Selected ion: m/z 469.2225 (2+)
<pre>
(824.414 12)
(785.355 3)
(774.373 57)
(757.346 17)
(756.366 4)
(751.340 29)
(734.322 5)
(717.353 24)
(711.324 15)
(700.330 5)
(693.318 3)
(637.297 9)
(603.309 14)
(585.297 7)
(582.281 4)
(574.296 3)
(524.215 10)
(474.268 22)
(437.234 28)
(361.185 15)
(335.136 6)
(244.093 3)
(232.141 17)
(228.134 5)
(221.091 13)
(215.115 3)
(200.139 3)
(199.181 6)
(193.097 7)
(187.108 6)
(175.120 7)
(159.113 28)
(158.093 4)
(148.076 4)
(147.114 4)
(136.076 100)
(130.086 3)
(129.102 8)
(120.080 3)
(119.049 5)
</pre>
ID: YGNELEGR
P(correct): 99%
Modifications: none; Calculated monoisotopic mass: 936.4301 Da; Bond coverage: 7 of 7; Protein: HSP70 co-chaperone SNL1 (SNL1, P40548); Organism: Saccharomyces cerevisiae; Stretches of unproven order: none
Peak labels:
  136.076 imm Y
  158.093 y1-NH3
  175.120 y1
  193.097 a2
  215.115 y2-NH3
  221.091 b2
  232.141 y2
  244.093 int. NE
  335.136 b3
  361.185 y3
  474.268 y4
  585.297 y5-H2O
  603.309 y5
  700.330 y6-NH3
  717.353 y6
  756.366 y7-H2O
  757.346 y7-NH3
  774.373 y7

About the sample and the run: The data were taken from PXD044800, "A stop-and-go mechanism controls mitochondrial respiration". Sample organism: Saccharomyces cerevisiae. Conditions of this sample: material: mitochondria. Protein digestion was performed with trypsin. Spectra were acquired on Orbitrap Exploris 480.